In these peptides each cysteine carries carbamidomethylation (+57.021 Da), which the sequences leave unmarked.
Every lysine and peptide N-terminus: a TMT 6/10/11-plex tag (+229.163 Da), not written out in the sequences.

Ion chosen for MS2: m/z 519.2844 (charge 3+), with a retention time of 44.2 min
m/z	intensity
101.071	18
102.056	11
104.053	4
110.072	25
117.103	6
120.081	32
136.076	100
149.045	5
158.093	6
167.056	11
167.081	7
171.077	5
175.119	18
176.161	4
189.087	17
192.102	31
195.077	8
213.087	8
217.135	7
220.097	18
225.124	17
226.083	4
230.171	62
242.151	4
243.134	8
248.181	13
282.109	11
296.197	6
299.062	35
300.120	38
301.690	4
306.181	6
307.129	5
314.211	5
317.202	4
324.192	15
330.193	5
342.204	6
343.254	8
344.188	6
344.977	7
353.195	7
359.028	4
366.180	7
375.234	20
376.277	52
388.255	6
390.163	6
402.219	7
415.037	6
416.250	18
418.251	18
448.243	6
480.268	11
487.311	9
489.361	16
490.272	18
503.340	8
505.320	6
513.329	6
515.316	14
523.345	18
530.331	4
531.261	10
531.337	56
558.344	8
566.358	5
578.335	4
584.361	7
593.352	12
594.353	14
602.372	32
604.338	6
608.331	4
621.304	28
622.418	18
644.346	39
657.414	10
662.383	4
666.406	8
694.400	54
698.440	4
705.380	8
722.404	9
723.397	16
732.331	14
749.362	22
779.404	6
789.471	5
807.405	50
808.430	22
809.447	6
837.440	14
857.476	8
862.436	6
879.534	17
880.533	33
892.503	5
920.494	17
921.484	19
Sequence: STLYLQMDSLR 0.99
Formula: C65[13C]4H115N16[15N]O21S | Theoretical neutral mass: 1554.8279 Da | Bond coverage: 8 of 10 | Neutral mass: 1554.831 Da | Order not shown by the fragments: M7-D8, S9-L10
Fragment assignments: y1 at 175.119 | y3 at 375.234 | y5 at 621.304 | y6 at 749.362 | b1 at 317.202 | b2 at 418.251 | b3 at 531.337 | b4 at 694.400 | y1-17 at 158.093 | y6-17 at 732.331 | y6-18(2+) at 366.180 | b3-18 at 513.329 | b5-18 at 789.471 | a3 at 503.340 | a4 at 666.406 | immonium Q at 101.071 | immonium M at 104.053 | immonium Y at 136.076 | tag ion at 230.171

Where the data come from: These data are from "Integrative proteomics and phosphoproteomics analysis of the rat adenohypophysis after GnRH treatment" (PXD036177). The sample was prepared from Rattus norvegicus. Recorded for this sample: material: adenohypophysis; multiplexed conditions: negative control and GnRH (gonadorelin) treated. Peptides were generated by digestion with trypsin. Acquired on Q Exactive HF with HCD.